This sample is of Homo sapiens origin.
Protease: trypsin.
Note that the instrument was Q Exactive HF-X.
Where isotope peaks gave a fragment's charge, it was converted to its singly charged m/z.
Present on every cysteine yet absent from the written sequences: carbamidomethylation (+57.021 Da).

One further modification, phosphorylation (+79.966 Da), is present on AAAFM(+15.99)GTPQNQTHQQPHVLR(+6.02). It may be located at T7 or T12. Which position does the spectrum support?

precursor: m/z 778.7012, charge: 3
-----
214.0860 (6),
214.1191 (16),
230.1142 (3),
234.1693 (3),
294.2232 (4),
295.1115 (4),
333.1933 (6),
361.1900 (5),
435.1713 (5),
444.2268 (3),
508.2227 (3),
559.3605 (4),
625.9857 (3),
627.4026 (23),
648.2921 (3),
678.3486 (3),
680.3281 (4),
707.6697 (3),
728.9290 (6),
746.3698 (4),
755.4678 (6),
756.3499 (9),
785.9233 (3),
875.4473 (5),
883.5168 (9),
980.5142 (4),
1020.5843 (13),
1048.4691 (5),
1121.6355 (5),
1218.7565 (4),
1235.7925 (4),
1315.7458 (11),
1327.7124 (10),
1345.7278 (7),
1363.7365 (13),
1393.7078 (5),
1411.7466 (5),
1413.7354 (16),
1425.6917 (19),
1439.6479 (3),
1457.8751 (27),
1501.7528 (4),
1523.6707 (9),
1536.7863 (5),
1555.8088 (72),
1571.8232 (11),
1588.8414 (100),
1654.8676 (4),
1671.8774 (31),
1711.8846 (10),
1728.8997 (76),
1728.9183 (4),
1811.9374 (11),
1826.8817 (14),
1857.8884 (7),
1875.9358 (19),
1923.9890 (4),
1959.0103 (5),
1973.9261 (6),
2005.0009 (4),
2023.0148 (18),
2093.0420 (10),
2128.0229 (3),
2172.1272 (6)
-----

Ion(s) y9 at 1121.6355, y11 at 1363.7365 and y13 at 1588.8414: match for T7, no match for T12. The modification sits at T7, so the peptide is AAAFM(+15.99)GT(+79.97)PQNQTHQQPHVLR(+6.02).

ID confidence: secure
Assigned peaks: b3 at 214.12 | int(QT) at 230.11 | y2 at 294.22 | int(FM(+15.99)) at 295.11 | a4 at 333.19 | b4 at 361.19 | b5-CH4SO at 444.23 | b5 at 508.22 | y5 at 627.40 | b7-H3PO4 at 648.29 | y17^3+ at 707.67 | y6 at 755.47 | y13-H2O^2+ at 785.92 | y7 at 883.52 | y8 at 1020.58 | y9 at 1121.64 | y11-H2O at 1345.73 | y11 at 1363.74 | y13-NH3 at 1571.82 | y13 at 1588.84 | y14-H3PO4 at 1671.88 | y15-H3PO4 at 1728.90 | y15 at 1826.88 | y16-H3PO4 at 1875.94 | y16 at 1973.93 | y17-H3PO4 at 2023.01 | y18-CH4SO at 2128.02